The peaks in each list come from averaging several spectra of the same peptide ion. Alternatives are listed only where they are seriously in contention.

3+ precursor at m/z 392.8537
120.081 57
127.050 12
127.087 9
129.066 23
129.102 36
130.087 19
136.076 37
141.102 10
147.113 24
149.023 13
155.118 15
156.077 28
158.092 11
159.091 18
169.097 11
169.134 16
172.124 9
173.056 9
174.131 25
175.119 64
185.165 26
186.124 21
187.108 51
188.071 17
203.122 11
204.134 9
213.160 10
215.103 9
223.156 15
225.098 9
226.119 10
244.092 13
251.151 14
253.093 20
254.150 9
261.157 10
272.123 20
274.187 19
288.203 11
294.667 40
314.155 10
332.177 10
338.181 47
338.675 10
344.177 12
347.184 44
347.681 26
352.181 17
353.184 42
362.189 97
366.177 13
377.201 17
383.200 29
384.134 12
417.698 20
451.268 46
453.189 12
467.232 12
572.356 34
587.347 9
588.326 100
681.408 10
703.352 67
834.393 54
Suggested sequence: AGDVMDHIYR
P(correct): 99%
Monoisotopic mass: 1175.5393 Da
Share of listed intensity explained: 39%
Bond coverage: 8 of 9
From protein: Thioredoxin reductase (trxB, P0A9P4)
Fragment matches: 175.12 is y1, 338.18 is y2, 451.27 is y3, 588.33 is y4, 294.67 is y4++, 703.35 is y5, 352.18 is y5++, 834.39 is y6, 417.70 is y6++, 467.23 is y7++, 129.07 is b2, 244.09 is b3, 158.09 is y1-NH3, 272.12 is int(GDV), 366.18 is int(DHI), 384.13 is int(MDH), 136.08 is Imm-Y

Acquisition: The sample comes from Escherichia coli. The data were collected using HCD fragmentation.